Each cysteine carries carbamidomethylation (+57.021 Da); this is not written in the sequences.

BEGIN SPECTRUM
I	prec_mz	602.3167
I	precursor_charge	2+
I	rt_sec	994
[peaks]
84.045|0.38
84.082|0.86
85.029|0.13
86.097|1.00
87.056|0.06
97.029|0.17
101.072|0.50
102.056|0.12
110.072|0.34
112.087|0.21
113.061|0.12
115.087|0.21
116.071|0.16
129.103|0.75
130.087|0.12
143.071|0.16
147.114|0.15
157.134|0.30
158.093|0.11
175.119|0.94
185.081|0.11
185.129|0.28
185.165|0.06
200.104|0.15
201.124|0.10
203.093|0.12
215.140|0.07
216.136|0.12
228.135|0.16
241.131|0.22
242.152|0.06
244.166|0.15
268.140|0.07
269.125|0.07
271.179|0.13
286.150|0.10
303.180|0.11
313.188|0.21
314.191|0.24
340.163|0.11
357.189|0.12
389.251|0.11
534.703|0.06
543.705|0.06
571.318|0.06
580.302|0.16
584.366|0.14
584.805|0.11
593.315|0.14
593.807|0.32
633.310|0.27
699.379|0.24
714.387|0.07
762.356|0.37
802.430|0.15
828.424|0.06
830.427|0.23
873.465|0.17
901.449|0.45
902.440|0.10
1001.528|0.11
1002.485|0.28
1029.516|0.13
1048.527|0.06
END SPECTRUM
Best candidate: ALTREQMAQR 99%
Molecular formula: C48H86N18O16S
Cleavages seen: 7 of 9
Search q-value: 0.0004
Observed mass: 1202.619 Da
Ion assignments: 175.119 = y1, 303.180 = y2, 633.310 = y5, 762.356 = y6, 185.129 = b2, 571.318 = b5, 699.379 = b6, 830.427 = b7, 901.449 = b8, 1029.516 = b9, 158.093 = y1-NH3, 286.150 = y2-NH3, 357.189 = y3-NH3, 1002.485 = y8-NH3, 157.134 = a2, 802.430 = a7, 873.465 = a8, 1001.528 = a9, 593.315 = precursor-H2O^2+, 593.807 = precursor-NH3^2+, 200.104 = int. AQ, 215.140 = int. LT, 84.045 = imm E-H2O, 86.097 = imm L/I, 101.072 = imm Q, 102.056 = imm E, 112.087 = imm R-NH3

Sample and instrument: Protein cleavage by trypsin. Acquired on Q Exactive HF with HCD.